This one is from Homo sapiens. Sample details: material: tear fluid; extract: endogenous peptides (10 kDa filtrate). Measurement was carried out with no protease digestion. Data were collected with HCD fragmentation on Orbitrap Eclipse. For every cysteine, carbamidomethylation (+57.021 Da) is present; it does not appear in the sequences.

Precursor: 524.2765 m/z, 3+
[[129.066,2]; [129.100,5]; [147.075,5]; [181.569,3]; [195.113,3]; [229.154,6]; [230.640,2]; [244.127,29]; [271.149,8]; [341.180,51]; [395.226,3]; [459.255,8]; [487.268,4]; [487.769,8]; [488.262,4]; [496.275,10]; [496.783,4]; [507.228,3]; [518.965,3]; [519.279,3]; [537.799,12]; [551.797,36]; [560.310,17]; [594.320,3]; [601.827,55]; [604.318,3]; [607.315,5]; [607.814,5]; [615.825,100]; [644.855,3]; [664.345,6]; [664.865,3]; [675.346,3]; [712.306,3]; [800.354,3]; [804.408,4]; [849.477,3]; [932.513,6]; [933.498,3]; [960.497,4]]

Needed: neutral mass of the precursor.
The neutral mass is 1569.808 Da, from (m/z − 1.00728) × 3.

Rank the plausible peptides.
GGRPPRPAQGQQPPQ [99%]

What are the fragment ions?
b12++	615.83
y3	341.18
b11++	551.80
y2	244.13
b9++	459.26
b10++	487.77
b3	271.15
b13++	664.35
b12-NH3++ iso1	607.81
b12-NH3++	607.32
y1	147.08
internal-PP	195.11
b8++	395.23
y1-H2O	129.07